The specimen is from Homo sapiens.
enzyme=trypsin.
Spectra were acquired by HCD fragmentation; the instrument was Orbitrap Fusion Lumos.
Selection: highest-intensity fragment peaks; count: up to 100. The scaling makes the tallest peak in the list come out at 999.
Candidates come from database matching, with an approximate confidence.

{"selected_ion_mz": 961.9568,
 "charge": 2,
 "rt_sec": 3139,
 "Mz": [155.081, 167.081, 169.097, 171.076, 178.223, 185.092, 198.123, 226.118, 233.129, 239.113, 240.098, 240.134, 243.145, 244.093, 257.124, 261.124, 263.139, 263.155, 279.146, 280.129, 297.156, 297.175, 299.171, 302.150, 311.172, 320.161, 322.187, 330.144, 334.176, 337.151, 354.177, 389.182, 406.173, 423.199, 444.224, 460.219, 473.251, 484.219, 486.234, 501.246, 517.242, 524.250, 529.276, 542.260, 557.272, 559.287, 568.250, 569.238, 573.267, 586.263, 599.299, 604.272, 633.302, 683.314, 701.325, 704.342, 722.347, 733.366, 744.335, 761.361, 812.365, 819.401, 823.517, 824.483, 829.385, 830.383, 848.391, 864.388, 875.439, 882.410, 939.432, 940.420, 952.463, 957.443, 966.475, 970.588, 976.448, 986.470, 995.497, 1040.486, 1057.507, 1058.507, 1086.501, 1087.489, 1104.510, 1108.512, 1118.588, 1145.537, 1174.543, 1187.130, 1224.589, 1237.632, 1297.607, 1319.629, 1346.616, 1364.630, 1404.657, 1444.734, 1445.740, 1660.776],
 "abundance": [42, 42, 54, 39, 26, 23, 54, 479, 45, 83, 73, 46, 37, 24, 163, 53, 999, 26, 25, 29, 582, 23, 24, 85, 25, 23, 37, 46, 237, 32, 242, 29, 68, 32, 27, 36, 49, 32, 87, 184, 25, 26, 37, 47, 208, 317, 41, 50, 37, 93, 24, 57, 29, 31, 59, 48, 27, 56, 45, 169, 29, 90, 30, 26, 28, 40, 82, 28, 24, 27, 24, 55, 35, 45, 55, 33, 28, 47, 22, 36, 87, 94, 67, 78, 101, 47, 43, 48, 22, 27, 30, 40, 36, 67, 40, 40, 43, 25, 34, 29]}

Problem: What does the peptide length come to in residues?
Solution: It has 16 residues.

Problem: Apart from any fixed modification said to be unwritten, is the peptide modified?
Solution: Nope.

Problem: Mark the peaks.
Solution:
  263.14 y2
  334.18 y3
  559.29 y5
  722.35 y6
  819.40 y7
  966.48 y8
  257.12 b2
  354.18 b3
  604.27 b5
  701.33 b6
  829.39 b7
  957.44 b8
  1104.51 b9
  1364.63 b11
  1660.78 b14
  444.22 y4-H2O
  542.26 y5-NH3
  239.11 b2-H2O
  240.10 b2-NH3
  337.15 b3-NH3
  423.20 b4-H2O
  586.26 b5-H2O
  683.31 b6-H2O
  812.37 b7-NH3
  939.43 b8-H2O
  940.42 b8-NH3
  1086.50 b9-H2O
  1087.49 b9-NH3
  1346.62 b11-H2O
  167.08 internal-PS-H2O
  169.10 internal-AP
  185.09 internal-PS
  198.12 internal-QP-CO
  226.12 internal-QP
  233.13 internal-YP-CO
  261.12 internal-YP
  297.16 internal-PQA
  389.18 internal-YPQ
  460.22 internal-YPQA
  486.23 internal-PYPQ
  501.25 internal-PQQF
  517.24 internal-YPQQ
  557.27 internal-PYPQA
  573.27 internal-PSYPQ
  761.36 internal-PQQFPY

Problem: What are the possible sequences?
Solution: QQPSYPQQFPYPQAPF (0.99)

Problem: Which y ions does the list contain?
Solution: y2, y3, y5, y6, y7 and y8.

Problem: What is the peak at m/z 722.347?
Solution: What appears at m/z 722.347 is y6, namely the last 6 residues (YPQAPF), charge 1+.

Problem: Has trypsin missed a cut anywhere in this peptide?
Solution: The peptide contains none.

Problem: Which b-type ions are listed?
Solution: b2, b3, b5, b6, b7, b8, b9, b11 and b14.